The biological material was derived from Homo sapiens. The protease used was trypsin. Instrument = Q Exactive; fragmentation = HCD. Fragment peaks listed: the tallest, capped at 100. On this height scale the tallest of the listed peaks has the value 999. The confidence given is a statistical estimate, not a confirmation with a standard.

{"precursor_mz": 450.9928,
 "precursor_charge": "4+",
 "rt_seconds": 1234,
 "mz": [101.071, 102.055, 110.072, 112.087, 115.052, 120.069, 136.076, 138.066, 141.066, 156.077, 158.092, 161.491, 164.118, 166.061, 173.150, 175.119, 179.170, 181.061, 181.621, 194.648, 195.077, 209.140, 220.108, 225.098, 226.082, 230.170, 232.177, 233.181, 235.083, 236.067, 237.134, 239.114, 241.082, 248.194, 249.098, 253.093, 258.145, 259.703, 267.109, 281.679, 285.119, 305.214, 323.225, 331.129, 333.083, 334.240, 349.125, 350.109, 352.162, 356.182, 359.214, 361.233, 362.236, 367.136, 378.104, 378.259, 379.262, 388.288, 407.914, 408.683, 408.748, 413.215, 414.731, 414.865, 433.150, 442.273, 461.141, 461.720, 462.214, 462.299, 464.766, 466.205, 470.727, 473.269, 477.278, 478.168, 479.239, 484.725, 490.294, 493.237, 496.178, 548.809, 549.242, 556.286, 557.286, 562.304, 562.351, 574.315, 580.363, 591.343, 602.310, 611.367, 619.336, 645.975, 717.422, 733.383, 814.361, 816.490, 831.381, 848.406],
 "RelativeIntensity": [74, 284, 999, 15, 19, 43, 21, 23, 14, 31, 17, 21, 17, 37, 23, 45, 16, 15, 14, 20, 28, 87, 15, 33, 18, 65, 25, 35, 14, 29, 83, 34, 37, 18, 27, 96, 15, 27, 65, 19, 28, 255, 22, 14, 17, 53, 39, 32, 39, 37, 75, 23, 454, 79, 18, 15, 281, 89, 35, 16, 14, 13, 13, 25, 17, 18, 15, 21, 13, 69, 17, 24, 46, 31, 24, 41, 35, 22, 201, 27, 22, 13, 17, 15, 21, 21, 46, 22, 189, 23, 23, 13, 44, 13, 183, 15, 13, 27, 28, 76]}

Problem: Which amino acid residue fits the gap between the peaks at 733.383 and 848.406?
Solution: The gap equals 115.023 and corresponds to aspartate (D), which has a residue mass of 115.027.

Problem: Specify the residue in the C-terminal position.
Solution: Lysine (K)

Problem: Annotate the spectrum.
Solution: 580.363 is y2 +EK[+304.2071], 717.422 is y3 +H, 359.214 is y3^2, 816.490 is y4 +V, 408.748 is y4^2, 477.278 is y5^2 +H, 362.236 is b1 +[+304.2071]-G, 490.294 is b2 +Q, 619.336 is b3 +E, 733.383 is b4 +N, 848.406 is b5 +D, 493.237 is b6^2 +H, 562.351 is y2-H2O, 281.679 is y2-H2O^2, 473.269 is b2-NH3, 602.310 is b3-NH3, 831.381 is b5-NH3, 484.725 is b6-NH3^2, 334.240 is a1, 462.299 is a2, 591.343 is a3, 209.140 is HV-CO internal, 225.098 is DH-CO internal, 237.134 is HV internal, 239.114 is HE-CO internal, 249.098 is HE-H2O internal, 253.093 is DH internal, 267.109 is HE internal, 352.162 is DHV internal, 367.136 is NDH internal, 466.205 is NDHV internal, 496.178 is ENDH internal, 101.071 is Q immonium, 102.055 is E immonium, 110.072 is H immonium, 305.214 is cleaved tag

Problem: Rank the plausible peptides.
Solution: [+304.2071]-GQENDHVHEK[+304.2071] - 99%

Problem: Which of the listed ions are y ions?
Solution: y2, y3, y4 and y5.